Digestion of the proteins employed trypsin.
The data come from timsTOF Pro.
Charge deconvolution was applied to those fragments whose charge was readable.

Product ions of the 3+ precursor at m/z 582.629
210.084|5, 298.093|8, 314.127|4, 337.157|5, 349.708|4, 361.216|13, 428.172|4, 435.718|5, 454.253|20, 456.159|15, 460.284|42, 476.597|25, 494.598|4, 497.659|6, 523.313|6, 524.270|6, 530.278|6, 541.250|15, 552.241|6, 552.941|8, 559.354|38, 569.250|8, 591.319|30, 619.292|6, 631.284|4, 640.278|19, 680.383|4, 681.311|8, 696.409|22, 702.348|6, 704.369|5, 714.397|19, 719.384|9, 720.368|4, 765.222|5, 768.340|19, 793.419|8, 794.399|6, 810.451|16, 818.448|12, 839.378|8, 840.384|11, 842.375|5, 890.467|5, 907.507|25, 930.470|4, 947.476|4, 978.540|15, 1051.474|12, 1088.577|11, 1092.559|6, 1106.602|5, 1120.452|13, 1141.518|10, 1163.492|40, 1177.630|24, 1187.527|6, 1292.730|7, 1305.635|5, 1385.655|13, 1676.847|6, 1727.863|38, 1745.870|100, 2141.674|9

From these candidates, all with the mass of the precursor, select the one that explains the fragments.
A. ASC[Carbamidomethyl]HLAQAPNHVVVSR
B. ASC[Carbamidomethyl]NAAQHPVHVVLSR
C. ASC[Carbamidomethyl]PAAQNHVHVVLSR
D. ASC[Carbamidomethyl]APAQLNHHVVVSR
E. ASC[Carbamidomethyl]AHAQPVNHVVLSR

A - ASC[Carbamidomethyl]HLAQAPNHVVVSR.

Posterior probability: 99%
Peak identities: parent at 1745.870, y4 at 460.284, y5 at 559.354, y13 3+ at 476.597, y8 at 907.507, y11 at 1177.630, y6 at 696.409, y8 2+ at 454.253, b7 at 768.340, b6 at 640.278, y13 2+ at 714.397, y7 at 810.451, a5 at 541.250, y9 at 978.540, b4 at 456.159, y3 at 361.216, b13 at 1385.655, y10-H2O at 1088.577, b5 at 569.250, b8 at 839.378, y7-NH3 at 793.419, internal C[Carbamidomethyl]H at 298.093, b11 at 1187.527, y14 2+ at 794.399, y10 at 1106.602, y8-NH3 at 890.467